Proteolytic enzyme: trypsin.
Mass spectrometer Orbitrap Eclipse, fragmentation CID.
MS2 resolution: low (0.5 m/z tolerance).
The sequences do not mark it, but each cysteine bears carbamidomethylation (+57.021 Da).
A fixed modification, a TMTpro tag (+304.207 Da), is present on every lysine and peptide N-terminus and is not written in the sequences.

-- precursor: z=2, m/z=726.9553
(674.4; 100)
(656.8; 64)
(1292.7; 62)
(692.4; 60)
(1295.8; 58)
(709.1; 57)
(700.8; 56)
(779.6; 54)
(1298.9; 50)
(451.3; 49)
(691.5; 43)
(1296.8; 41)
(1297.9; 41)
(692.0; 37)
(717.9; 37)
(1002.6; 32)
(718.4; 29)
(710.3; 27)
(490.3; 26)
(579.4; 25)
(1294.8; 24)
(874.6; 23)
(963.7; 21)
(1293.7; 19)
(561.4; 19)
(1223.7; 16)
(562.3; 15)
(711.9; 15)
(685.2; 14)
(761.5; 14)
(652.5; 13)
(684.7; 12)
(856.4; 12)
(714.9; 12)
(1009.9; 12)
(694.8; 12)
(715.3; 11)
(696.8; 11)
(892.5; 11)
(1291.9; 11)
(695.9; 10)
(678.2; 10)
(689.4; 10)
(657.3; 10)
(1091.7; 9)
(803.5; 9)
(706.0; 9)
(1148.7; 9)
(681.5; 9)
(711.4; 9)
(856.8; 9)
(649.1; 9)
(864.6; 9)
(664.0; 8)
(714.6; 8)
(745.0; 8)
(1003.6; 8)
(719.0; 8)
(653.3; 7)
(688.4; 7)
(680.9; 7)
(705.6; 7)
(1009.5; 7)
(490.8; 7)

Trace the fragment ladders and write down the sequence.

Given a precursor m/z of 726.9553 and a charge of 2+, the neutral mass equals 1451.896 Da.

y ladder (C-terminus first), start = water + proton (19.018):
y1 451.3: +432.3 = K(+304.21)
y2 579.4: +128.1 = Q
y3 692.4: +113.0 = L/I
y4 779.6: +87.2 = S
y5 892.5: +112.9 = L/I
y6 963.7: +71.2 = A
y7 1091.7: +128.0 = Q
From the final y ion to the whole peptide (MH+): 361.2 = G with the terminal +304.21

b ions in order from the N-terminus, measured from a proton (1.007):
b2 490.3: +489.3 = possibly A + N, or G + Q, after taking off the terminal +304.21 (order not shown)
b3 561.4: +71.1 = A
b4 674.4: +113.0 = L/I
b6 874.6: +200.2 = possibly A + E, or L/I + S, or T + V (order not shown)
b7 1002.6: +128.0 = Q
Remaining mass between the last b ion and MH+ - H2O: 432.3 = K(+304.21)

With a calculated mass of 1451.896 Da, GQAISLQK is the matched peptide. The steps do not tell L from I, so the letters chosen there are not shown by the ladders.

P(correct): 99%
Interpreted peaks:
  451.3 y1
  490.3 b2
  561.4 b3
  579.4 y2
  657.3 b4-NH3
  674.4 b4
  692.4 y3
  717.9 precursor-H2O²⁺
  761.5 b5 or y4-H2O
  779.6 y4
  856.4 b6-H2O
  874.6 b6
  892.5 y5
  963.7 y6
  1002.6 b7
  1003.6 b7 M+1
  1091.7 y7